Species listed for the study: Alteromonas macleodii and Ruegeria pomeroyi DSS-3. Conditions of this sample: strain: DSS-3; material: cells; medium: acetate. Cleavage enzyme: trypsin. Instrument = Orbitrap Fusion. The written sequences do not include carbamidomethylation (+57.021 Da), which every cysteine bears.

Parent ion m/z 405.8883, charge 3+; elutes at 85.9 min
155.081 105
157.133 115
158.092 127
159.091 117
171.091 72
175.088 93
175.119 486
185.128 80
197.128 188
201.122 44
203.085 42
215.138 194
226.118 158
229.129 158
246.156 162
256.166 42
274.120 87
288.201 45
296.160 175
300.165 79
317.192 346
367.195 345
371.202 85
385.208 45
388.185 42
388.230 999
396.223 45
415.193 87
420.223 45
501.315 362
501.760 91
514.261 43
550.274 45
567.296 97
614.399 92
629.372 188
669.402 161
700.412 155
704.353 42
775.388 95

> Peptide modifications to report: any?
No.

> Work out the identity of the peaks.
{"388.230": "y4", "175.119": "y1", "501.315": "y5", "317.192": "y3", "367.195": "b4-H2O", "215.138": "a2", "629.372": "y7", "296.160": "b3-H2O", "246.156": "y2", "229.129": "y2-NH3", "700.412": "y8", "158.092": "y1-NH3", "157.133": "int. IA-CO", "175.088": "int. AM-CO", "274.120": "int. AAM", "371.202": "y4-NH3", "185.128": "int. IA", "300.165": "y3-NH3", "385.208": "b4", "203.085": "int. AM", "256.166": "int. IAA"}

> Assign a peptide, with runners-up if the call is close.
EIAAMAGAIAAAR
Est. probability: 99%
Another precursor seems to contribute: LPGAVAHFSWK, charge 3, m/z 404.89; its peaks: y3 420.223, y4 567.296, y5 704.353, y6 775.388